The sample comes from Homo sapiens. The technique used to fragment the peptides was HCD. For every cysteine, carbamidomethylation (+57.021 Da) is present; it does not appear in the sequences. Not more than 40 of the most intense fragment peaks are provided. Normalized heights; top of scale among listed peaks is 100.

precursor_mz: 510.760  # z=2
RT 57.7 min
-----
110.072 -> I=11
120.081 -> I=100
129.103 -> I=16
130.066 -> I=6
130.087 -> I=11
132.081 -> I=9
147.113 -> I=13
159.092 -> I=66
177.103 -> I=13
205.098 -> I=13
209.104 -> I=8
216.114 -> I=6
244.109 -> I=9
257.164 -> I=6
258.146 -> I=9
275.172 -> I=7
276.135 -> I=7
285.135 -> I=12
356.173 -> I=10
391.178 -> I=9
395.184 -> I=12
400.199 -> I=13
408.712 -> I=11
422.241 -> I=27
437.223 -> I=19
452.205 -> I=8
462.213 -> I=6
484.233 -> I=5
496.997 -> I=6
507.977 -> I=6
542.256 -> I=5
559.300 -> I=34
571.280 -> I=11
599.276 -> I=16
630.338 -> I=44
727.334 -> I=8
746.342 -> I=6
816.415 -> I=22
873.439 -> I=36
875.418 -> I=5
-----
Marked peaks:
y1	147.113
y2	275.172
y3	422.241
y4	559.300
y5	630.338
y6	816.415
y6^2+	408.712
y7	873.439
y7^2+	437.223
b2	205.098
b3	391.178
b4	462.213
b5	599.276
b6	746.342
y1-H2O	129.103
y1-NH3	130.087
y2-H2O	257.164
y2-NH3	258.146
y6-NH3^2+	400.199
a2	177.103
a5	571.280
AH internal	209.104
GW-CO internal	216.114
GW internal	244.109
FQ internal	276.135
HF internal	285.135
AHF internal	356.173
WAH internal	395.184
GWAH internal	452.205
AHFQ internal	484.233
WAHF internal	542.256
imm. H	110.072
imm. F	120.081
imm. W	159.092
Matches:
* FGWAHFQK 0.99
Formula: C51H65N13O10
Calculated monoisotopic mass: 1019.4977 Da
Explained intensity: 94%
Observed mass: 1019.505 Da
Order not fixed by the main ion series: none